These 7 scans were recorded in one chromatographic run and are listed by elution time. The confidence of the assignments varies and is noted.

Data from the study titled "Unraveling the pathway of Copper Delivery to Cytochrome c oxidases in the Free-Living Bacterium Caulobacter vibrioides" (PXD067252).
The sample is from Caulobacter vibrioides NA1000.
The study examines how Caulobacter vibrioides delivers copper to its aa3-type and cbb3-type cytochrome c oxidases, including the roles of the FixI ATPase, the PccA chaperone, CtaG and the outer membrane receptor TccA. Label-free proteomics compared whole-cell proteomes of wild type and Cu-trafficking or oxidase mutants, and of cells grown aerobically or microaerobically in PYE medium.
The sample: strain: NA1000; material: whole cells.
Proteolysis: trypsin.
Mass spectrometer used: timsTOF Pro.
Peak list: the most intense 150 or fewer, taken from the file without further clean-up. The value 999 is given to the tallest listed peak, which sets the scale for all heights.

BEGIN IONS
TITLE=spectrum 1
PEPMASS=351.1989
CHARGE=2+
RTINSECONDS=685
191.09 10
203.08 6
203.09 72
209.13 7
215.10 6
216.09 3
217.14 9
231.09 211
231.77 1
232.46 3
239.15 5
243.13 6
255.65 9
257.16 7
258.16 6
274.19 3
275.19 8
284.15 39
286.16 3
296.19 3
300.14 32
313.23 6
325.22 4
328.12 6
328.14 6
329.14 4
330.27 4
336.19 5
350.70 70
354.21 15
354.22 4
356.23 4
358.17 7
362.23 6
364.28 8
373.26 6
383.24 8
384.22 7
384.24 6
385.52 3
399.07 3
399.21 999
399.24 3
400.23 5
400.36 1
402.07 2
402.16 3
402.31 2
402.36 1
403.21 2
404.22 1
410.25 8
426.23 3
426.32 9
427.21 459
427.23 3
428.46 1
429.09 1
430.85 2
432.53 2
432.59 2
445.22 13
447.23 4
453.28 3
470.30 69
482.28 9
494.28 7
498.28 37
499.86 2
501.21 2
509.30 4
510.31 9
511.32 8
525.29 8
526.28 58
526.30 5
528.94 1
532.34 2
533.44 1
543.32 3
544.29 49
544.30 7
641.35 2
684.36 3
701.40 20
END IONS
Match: unknown
Measured neutral mass: 700.383 Da

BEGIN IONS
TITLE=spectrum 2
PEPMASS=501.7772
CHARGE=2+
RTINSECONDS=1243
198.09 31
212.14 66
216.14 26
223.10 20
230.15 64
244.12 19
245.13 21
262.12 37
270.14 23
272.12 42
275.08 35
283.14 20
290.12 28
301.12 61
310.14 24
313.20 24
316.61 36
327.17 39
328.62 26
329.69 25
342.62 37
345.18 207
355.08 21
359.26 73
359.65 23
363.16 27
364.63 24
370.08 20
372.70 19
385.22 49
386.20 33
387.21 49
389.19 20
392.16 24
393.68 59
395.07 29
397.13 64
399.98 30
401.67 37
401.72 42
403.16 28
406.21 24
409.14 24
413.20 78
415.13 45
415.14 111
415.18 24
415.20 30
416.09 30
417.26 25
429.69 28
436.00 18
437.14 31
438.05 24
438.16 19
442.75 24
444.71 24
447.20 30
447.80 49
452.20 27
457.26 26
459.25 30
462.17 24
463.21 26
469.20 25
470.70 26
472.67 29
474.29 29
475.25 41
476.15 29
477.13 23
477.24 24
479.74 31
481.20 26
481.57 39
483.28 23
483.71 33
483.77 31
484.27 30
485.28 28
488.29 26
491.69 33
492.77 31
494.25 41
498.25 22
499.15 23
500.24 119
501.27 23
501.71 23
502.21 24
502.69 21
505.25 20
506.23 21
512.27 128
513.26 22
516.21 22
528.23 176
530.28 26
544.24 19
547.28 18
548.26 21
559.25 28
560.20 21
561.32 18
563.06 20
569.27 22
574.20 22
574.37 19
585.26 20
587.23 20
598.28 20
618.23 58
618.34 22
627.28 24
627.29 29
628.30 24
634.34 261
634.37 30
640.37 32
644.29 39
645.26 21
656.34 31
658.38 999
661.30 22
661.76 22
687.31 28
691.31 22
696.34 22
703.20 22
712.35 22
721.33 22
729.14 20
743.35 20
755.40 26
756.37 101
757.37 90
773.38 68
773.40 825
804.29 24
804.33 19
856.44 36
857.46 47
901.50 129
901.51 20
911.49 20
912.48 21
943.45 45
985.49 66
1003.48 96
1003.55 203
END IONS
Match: no peptide assigned
Measured neutral mass: 1001.540 Da

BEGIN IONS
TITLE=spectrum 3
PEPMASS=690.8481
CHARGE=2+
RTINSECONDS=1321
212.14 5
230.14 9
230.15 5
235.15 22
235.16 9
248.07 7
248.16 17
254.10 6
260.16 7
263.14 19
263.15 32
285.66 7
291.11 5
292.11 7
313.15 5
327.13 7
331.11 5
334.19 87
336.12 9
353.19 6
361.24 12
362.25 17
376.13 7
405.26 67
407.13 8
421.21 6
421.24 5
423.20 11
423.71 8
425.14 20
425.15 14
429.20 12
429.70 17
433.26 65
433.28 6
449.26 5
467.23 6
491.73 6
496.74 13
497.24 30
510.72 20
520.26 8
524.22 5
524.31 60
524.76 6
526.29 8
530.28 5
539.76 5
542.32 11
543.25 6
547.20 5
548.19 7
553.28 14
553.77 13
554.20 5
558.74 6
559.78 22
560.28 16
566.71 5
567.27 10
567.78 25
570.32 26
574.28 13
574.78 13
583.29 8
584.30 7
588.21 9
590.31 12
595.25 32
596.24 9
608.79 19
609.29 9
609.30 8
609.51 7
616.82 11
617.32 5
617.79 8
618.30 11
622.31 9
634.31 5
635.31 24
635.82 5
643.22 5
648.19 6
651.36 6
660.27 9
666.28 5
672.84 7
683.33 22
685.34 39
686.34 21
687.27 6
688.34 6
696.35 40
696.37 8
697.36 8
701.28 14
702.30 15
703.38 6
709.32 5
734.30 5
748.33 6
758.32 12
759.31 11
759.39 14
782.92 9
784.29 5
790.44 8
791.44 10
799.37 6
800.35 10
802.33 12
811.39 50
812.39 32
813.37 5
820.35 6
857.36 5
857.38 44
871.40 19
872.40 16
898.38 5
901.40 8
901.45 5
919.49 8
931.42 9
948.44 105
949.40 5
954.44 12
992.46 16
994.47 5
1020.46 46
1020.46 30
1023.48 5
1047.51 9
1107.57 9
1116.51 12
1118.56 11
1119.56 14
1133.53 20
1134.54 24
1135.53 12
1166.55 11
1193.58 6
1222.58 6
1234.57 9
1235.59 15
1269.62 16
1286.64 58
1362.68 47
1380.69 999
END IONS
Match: unassigned
Measured neutral mass: 1379.682 Da

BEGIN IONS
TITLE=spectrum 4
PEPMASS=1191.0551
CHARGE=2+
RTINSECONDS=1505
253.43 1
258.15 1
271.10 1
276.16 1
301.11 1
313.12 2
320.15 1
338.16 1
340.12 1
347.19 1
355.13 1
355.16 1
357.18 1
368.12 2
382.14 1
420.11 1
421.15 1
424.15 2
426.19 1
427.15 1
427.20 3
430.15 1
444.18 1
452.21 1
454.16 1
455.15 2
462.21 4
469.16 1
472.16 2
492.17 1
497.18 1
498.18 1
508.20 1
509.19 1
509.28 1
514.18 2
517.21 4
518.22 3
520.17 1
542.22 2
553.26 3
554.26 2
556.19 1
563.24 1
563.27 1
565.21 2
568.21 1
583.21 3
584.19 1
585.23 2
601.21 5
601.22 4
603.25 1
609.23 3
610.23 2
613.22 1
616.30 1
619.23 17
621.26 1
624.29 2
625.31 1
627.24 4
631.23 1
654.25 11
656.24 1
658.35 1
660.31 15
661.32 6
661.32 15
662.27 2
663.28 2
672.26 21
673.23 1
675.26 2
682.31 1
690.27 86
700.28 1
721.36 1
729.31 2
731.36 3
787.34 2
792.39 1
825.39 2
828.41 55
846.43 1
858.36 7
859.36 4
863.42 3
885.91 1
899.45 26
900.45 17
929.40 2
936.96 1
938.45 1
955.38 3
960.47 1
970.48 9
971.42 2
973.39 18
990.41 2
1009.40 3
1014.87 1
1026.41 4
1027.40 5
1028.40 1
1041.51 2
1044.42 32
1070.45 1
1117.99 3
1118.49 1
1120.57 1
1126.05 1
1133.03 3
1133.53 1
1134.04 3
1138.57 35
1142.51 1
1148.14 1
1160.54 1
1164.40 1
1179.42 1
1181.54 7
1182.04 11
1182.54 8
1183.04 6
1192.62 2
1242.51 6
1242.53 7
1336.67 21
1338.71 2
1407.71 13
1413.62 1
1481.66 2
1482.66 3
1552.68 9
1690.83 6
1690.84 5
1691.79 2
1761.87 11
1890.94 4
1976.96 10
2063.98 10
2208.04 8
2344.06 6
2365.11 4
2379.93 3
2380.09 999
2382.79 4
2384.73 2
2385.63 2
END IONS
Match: not identified
Measured neutral mass: 2380.096 Da

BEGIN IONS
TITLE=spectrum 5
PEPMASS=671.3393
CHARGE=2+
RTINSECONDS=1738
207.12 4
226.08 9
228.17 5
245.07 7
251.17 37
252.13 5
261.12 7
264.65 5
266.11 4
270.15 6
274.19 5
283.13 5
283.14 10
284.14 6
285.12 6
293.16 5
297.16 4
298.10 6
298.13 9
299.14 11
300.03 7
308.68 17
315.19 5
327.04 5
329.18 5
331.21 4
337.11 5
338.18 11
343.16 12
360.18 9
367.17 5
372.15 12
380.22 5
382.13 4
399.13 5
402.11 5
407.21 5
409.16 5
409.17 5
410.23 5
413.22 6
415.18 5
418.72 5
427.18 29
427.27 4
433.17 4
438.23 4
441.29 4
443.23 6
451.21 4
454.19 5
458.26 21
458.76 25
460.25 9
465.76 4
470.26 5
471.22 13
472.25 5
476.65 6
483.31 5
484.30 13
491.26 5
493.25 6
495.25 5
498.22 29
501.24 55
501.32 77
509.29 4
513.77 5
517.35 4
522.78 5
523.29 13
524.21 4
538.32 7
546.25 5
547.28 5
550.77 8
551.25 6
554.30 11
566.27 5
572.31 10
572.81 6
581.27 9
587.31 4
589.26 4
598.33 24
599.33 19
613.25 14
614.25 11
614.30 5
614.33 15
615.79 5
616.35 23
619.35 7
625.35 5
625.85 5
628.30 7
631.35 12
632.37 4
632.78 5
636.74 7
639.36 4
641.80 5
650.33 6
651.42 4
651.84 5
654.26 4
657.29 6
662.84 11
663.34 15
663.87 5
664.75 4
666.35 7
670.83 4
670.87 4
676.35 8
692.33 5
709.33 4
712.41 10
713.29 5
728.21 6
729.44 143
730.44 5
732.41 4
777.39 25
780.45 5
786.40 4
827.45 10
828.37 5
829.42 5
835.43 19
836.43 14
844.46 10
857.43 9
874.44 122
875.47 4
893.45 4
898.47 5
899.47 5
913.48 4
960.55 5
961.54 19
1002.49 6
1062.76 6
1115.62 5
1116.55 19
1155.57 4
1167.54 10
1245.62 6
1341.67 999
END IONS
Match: not identified
Measured neutral mass: 1340.664 Da

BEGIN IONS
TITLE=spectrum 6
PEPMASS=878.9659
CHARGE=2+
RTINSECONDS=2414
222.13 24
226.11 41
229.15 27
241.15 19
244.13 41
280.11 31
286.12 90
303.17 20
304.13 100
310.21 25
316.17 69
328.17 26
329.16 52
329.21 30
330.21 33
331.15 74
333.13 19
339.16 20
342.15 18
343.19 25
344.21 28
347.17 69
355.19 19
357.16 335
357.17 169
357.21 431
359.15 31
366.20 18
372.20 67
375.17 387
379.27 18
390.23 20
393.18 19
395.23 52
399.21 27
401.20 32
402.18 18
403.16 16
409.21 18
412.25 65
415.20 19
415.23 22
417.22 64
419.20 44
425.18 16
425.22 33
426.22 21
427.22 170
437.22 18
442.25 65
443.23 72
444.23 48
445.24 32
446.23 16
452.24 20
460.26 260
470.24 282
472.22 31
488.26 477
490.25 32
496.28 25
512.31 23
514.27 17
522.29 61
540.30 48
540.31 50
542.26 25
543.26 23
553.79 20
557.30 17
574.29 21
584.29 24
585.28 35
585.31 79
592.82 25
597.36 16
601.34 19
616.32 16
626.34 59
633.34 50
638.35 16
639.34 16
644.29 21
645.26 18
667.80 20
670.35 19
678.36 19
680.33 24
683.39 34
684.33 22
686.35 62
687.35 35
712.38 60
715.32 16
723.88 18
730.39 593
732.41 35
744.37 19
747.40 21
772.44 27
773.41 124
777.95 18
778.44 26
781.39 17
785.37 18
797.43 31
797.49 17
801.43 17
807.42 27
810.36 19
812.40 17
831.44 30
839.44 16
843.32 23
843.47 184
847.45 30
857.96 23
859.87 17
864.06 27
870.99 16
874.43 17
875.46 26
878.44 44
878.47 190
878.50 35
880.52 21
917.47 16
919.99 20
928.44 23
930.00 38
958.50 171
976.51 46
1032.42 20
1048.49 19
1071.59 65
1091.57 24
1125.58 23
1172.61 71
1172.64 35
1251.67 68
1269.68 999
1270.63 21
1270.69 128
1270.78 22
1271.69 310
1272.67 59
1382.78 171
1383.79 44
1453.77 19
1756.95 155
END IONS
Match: unknown
Measured neutral mass: 1755.917 Da

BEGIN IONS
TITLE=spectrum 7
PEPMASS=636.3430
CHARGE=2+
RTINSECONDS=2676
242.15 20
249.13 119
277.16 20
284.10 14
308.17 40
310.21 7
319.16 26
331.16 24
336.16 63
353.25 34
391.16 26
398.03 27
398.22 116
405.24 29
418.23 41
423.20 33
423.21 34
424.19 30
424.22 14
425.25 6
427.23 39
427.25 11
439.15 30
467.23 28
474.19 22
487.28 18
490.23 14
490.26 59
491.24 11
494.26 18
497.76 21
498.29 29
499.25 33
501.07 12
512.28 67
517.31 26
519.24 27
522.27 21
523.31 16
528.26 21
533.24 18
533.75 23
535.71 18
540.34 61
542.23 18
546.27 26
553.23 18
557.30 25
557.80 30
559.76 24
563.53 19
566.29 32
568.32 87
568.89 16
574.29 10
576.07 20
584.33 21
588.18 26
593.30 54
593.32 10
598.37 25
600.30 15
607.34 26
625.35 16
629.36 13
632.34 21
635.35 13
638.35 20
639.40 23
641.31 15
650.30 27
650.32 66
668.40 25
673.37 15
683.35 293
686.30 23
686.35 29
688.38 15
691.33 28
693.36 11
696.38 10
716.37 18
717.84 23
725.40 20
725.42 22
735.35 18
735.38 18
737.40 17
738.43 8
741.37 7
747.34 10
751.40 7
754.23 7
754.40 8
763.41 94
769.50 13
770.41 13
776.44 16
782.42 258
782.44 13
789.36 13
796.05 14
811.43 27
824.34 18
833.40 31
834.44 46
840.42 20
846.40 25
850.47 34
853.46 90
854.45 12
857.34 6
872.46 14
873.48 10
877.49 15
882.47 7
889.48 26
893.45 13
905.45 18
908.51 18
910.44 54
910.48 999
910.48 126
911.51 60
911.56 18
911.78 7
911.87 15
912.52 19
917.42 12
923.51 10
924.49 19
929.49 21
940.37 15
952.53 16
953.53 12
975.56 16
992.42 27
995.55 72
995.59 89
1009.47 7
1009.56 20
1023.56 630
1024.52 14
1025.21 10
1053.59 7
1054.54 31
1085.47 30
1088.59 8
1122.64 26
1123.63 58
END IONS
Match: unidentified
Measured neutral mass: 1270.671 Da